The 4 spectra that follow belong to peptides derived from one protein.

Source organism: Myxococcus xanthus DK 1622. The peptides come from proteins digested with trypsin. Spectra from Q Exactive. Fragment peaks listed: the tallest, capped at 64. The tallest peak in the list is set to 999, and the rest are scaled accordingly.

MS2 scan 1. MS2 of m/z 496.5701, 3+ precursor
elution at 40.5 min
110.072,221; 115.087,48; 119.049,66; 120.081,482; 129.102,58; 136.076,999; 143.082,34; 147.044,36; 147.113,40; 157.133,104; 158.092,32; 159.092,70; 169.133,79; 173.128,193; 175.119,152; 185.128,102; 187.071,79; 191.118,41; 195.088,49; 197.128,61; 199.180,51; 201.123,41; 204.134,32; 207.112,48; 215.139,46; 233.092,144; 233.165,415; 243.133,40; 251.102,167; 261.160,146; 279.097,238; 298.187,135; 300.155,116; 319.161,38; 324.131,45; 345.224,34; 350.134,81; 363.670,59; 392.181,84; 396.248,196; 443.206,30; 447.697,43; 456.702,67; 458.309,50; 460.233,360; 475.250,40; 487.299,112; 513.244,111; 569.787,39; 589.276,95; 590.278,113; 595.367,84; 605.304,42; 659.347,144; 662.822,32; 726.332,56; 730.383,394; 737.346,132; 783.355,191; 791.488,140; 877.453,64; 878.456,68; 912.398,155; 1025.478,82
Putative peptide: YDALLEGHEPGMR (very high)
Identified fragments:
110.072,221 imm. H; 115.087,48 ?; 119.049,66 ?; 120.081,482 ?; 129.102,58 ?; 136.076,999 imm. Y; 143.082,34 ?; 147.044,36 ?; 147.113,40 ?; 157.133,104 int AL-CO; 158.092,32 y1-NH3; 159.092,70 ?; 169.133,79 ?; 173.128,193 ?; 175.119,152 y1; 185.128,102 int AL; 187.071,79 int DA; 191.118,41 ?; 195.088,49 int GH; 197.128,61 ?; 199.180,51 ?; 201.123,41 ?; 204.134,32 ?; 207.112,48 ?; 215.139,46 int LE-CO; 233.092,144 ?; 233.165,415 ?; 243.133,40 int LE; 251.102,167 a2; 261.160,146 ?; 279.097,238 b2; 298.187,135 ?; 300.155,116 int DAL; 319.161,38 ?; 324.131,45 int EGH; 345.224,34 ?; 350.134,81 b3; 363.670,59 y6++; 392.181,84 y7++; 396.248,196 ?; 443.206,30 y4-NH3; 447.697,43 y8-H2O++; 456.702,67 y8++; 458.309,50 ?; 460.233,360 y4; 475.250,40 ?; 487.299,112 ?; 513.244,111 y9++; 569.787,39 y10++; 589.276,95 y5; 590.278,113 ?; 595.367,84 ?; 605.304,42 y11++; 659.347,144 ?; 662.822,32 y12++; 726.332,56 y6; 730.383,394 ?; 737.346,132 ?; 783.355,191 y7; 791.488,140 ?; 877.453,64 ?; 878.456,68 ?; 912.398,155 y8; 1025.478,82 y9

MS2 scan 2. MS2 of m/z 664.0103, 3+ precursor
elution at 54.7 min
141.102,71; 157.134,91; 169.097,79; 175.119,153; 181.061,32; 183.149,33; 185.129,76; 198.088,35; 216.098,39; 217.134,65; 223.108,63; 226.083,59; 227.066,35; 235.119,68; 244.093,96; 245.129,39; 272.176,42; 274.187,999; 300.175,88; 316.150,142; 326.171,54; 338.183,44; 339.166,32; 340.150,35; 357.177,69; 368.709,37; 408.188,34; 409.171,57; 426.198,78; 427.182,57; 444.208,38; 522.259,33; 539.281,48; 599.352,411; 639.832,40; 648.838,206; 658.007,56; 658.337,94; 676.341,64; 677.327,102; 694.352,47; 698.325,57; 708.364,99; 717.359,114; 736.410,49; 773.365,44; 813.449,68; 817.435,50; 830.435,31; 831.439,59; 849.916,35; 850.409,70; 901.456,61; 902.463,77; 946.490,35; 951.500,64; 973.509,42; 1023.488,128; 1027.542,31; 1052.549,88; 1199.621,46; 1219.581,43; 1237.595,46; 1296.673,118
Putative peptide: QDLSIHPFTGGTHPLDVR (very high)
Identified fragments:
141.102,71 ?; 157.134,91 ?; 169.097,79 ?; 175.119,153 y1; 181.061,32 ?; 183.149,33 ?; 185.129,76 ?; 198.088,35 ?; 216.098,39 a2; 217.134,65 int PF-CO; 223.108,63 ?; 226.083,59 b2-H2O; 227.066,35 b2-NH3; 235.119,68 int HP; 244.093,96 b2; 245.129,39 int PF; 272.176,42 ?; 274.187,999 y2; 300.175,88 ?; 316.150,142 int DLS; 326.171,54 int PLD; 338.183,44 int SIH; 339.166,32 b3-H2O; 340.150,35 b3-NH3; 357.177,69 b3; 368.709,37 y6++; 408.188,34 ?; 409.171,57 ?; 426.198,78 b4-H2O; 427.182,57 b4-NH3; 444.208,38 b4; 522.259,33 ?; 539.281,48 b5-H2O; 599.352,411 y5; 639.832,40 y12-H2O++; 648.838,206 y12++; 658.007,56 precursor-H2O+++; 658.337,94 precursor-NH3+++; 676.341,64 b6-H2O; 677.327,102 b6-NH3; 694.352,47 b6; 698.325,57 ?; 708.364,99 y13-H2O++; 717.359,114 ?; 736.410,49 y6; 773.365,44 ?; 813.449,68 ?; 817.435,50 ?; 830.435,31 ?; 831.439,59 ?; 849.916,35 b16-H2O++; 850.409,70 b16-NH3++; 901.456,61 ?; 902.463,77 ?; 946.490,35 ?; 951.500,64 y9; 973.509,42 ?; 1023.488,128 ?; 1027.542,31 ?; 1052.549,88 y10; 1199.621,46 y11; 1219.581,43 ?; 1237.595,46 b12-NH3; 1296.673,118 y12

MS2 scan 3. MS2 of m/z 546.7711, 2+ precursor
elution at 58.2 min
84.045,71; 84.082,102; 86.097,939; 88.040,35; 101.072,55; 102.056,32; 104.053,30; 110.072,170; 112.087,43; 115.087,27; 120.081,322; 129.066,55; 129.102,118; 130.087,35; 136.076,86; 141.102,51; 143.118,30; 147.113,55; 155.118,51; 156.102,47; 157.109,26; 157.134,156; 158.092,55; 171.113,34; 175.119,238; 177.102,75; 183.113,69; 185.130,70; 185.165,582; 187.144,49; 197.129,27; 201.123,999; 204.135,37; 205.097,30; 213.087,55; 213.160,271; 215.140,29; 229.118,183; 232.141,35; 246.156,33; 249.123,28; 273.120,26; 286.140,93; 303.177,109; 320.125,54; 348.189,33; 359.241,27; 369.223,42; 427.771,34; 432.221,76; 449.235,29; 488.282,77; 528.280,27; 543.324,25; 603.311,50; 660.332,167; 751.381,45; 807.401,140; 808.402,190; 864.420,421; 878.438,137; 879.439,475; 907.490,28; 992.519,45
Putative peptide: DIGFDLEAGR (very high)
Identified fragments:
84.045,71 imm. E-H2O; 84.082,102 ?; 86.097,939 imm. L/I; 88.040,35 a1; 101.072,55 int AG-CO; 102.056,32 imm. E; 104.053,30 ?; 110.072,170 ?; 112.087,43 imm. R-NH3; 115.087,27 ?; 120.081,322 imm. F; 129.066,55 int AG; 129.102,118 ?; 130.087,35 ?; 136.076,86 ?; 141.102,51 ?; 143.118,30 int IG-CO; 147.113,55 ?; 155.118,51 ?; 156.102,47 ?; 157.109,26 y1-H2O; 157.134,156 ?; 158.092,55 y1-NH3; 171.113,34 int IG; 175.119,238 y1; 177.102,75 int GF-CO; 183.113,69 ?; 185.130,70 ?; 185.165,582 ?; 187.144,49 ?; 197.129,27 ?; 201.123,999 a2; 204.135,37 ?; 205.097,30 int GF; 213.087,55 ?; 213.160,271 ?; 215.140,29 ?; 229.118,183 b2; 232.141,35 y2; 246.156,33 ?; 249.123,28 ?; 273.120,26 ?; 286.140,93 b3; 303.177,109 y3; 320.125,54 int GFD; 348.189,33 ?; 359.241,27 ?; 369.223,42 ?; 427.771,34 ?; 432.221,76 y4; 449.235,29 ?; 488.282,77 ?; 528.280,27 y5-NH3; 543.324,25 ?; 603.311,50 ?; 660.332,167 y6; 751.381,45 ?; 807.401,140 y7; 808.402,190 ?; 864.420,421 y8; 878.438,137 ?; 879.439,475 ?; 907.490,28 ?; 992.519,45 ?
Probably co-isolated: VLAGFDELAR, charge 2, m/z 545.80; its peaks: 213.160 -> b2; 246.156 -> y2; 359.241 -> y3; 488.282 -> y4; 603.311 -> b6; 878.438 -> y8

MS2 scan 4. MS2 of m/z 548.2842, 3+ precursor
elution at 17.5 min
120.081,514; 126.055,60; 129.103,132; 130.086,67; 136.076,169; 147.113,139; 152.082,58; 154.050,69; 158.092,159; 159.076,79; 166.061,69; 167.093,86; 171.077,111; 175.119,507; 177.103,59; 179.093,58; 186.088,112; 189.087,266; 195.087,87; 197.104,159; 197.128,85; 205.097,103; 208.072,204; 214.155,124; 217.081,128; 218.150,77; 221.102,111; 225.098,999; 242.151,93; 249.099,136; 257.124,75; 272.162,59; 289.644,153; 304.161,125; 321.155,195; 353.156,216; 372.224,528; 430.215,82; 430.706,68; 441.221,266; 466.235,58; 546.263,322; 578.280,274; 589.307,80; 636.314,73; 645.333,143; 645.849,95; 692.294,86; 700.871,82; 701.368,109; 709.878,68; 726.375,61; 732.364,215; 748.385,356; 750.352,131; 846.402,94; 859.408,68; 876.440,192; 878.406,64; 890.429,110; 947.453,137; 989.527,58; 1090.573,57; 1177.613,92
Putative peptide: SHQLSTLQGLHHER (very high)
Identified fragments:
120.081,514 ?; 126.055,60 ?; 129.103,132 ?; 130.086,67 ?; 136.076,169 ?; 147.113,139 ?; 152.082,58 ?; 154.050,69 ?; 158.092,159 y1-NH3; 159.076,79 ?; 166.061,69 ?; 167.093,86 ?; 171.077,111 int ST-H2O; 175.119,507 y1; 177.103,59 ?; 179.093,58 ?; 186.088,112 int QG; 189.087,266 int ST; 195.087,87 ?; 197.104,159 a2; 197.128,85 ?; 205.097,103 ?; 208.072,204 ?; 214.155,124 int QL-CO; 217.081,128 ?; 218.150,77 ?; 221.102,111 ?; 225.098,999 b2; 242.151,93 int QL; 249.099,136 ?; 257.124,75 ?; 272.162,59 ?; 289.644,153 y4++; 304.161,125 y2; 321.155,195 ?; 353.156,216 b3; 372.224,528 ?; 430.215,82 y7-NH3++; 430.706,68 ?; 441.221,266 y3; 466.235,58 ?; 546.263,322 ?; 578.280,274 y4; 589.307,80 y10++; 636.314,73 b6-H2O; 645.333,143 ?; 645.849,95 y11++; 692.294,86 ?; 700.871,82 y12-H2O++; 701.368,109 y12-NH3++; 709.878,68 y12++; 726.375,61 ?; 732.364,215 ?; 748.385,356 y6; 750.352,131 ?; 846.402,94 ?; 859.408,68 ?; 876.440,192 y7; 878.406,64 ?; 890.429,110 ?; 947.453,137 ?; 989.527,58 y8; 1090.573,57 y9; 1177.613,92 y10
Probably co-isolated: FGGTSVGNAER, charge 2, m/z 547.77; its peaks: 205.097 -> b2; 546.263 -> y5; 645.333 -> y6; 732.364 -> y7; 890.429 -> y9; 947.453 -> y10

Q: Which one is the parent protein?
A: Metal-dependent carboxypeptidase (MXAN_5988, Q1CZQ0).

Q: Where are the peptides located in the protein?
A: SHQLSTLQGLHHER (43-56), YDALLEGHEPGMR (152-164), DIGFDLEAGR (217-226), QDLSIHPFTGGTHPLDVR (227-244).

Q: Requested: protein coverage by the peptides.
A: 55 of 501 residues (11%).